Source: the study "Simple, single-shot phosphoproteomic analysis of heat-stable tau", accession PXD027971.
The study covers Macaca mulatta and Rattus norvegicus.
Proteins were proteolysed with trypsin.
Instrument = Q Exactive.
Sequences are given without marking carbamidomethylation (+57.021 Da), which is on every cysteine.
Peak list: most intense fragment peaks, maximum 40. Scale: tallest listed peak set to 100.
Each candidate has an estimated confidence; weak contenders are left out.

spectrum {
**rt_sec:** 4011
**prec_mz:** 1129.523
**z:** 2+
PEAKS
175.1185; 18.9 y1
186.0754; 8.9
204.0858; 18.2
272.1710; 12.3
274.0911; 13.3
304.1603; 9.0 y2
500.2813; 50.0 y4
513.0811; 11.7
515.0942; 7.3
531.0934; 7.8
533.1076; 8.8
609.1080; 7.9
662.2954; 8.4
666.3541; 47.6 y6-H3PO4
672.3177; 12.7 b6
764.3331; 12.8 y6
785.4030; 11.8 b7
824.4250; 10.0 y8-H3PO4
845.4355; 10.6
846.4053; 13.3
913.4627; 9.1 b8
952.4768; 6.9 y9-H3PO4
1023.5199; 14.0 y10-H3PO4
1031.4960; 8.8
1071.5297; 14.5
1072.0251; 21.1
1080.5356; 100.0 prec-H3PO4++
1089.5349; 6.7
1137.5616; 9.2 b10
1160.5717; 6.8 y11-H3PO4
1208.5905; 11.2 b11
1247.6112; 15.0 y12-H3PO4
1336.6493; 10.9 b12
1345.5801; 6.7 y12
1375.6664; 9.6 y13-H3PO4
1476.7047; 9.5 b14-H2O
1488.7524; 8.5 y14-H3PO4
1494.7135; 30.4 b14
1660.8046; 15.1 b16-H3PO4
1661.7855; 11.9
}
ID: KDDALELQSHAQSAPS[+79.9663]PVER
Chance of being right: 0.99
PTMs: phosphorylation on S16
Elemental formula: C91H149N28O37P
Monoisotopic mass: 2257.0376 Da
Bond coverage: 10 of 19
Measured neutral mass: 2257.031 Da
Stretches of unproven order: K1-E6, S9-H10, S13-A14, P15-S16, P17-V18